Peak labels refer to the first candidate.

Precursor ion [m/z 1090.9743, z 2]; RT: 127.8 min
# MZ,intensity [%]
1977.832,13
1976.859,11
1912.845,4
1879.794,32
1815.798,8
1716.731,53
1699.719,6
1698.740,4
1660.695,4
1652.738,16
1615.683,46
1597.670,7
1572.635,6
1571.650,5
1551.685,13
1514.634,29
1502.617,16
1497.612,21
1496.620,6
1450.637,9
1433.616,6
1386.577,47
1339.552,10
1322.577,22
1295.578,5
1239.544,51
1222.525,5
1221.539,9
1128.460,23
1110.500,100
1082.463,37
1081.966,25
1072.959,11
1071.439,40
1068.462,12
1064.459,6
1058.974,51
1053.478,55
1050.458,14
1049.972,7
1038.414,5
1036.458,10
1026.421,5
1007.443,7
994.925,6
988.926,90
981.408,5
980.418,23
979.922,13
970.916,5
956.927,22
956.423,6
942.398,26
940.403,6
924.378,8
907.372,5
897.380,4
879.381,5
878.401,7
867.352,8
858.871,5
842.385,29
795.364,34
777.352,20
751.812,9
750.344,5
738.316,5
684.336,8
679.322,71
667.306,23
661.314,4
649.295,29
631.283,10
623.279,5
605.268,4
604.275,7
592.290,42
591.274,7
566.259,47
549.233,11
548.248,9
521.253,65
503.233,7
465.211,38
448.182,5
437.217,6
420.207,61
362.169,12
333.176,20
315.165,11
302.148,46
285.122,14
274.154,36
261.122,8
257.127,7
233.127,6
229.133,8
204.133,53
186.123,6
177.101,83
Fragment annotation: 1110.500 y11 | 988.926 y18 2+ | 177.101 a1 | 679.322 y7 | 521.253 y5 | 420.207 y4 | 1053.478 y10 | 1716.731 y16 | 204.133 y2 | 1239.544 y12 | 1058.974 precursor-CH4SO 2+ | 566.259 b4 | 1386.577 y13 | 302.148 b2 | 1615.683 y15 | 592.290 y6 | 1071.439 b8 | 465.211 b3 | 1082.463 precursor-NH3 2+ | 274.154 a2 | 795.364 b6 | 1879.794 y17 | 649.295 b5-H2O | 842.385 y8 | 1514.634 y14 | 942.398 b7 | 1081.966 precursor-H2O 2+ | 980.418 y18-NH3 2+ | 1128.460 b9 | 667.306 b5 | 956.927 y18-CH4SO 2+ | 1322.577 y13-CH4SO | 1497.612 y14-NH3 | 777.352 b6-H2O | 333.176 y3 | 1652.738 y16-CH4SO | 1502.617 b12 | 979.922 y18-H2O 2+ | 1551.685 y15-CH4SO | 362.169 int(PYT) | 315.165 y3-H2O | 1976.859 y18 | 1339.552 b11 | 1036.458 y10-NH3 | 1450.637 y14-CH4SO | 548.248 b4-H2O | 1221.539 y12-H2O | 1815.798 y17-CH4SO | 261.122 int(PY) | 1007.443 b8-CH4SO | 878.401 b7-CH4SO | 591.274 int(PYTTQ) | 1597.670 y15-H2O | 1699.719 y16-NH3 | 940.403 y17 2+ | 233.127 int(PY-CO) | 1496.620 y14-H2O | 1572.635 b13-NH3 | 186.123 y2-H2O | 1064.459 b9-CH4SO | 956.423 y9 | 437.217 a3 | 858.871 y16 2+ | 1571.650 b13-H2O | 1222.525 y12-NH3 | 1660.695 b14 | 661.314 y7-H2O | 1912.845 y18-CH4SO
Shortlist:
1) [+57.0215]-FPYTTQM[+15.9949]EGPNYSATSEGK	55%

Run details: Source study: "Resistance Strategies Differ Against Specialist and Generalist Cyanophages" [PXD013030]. Experimental condition: organism: Synechococcus; treatment: cyanophage infection. Digestion of the proteins employed trypsin. Instrument and fragmentation method: Q Exactive, HCD.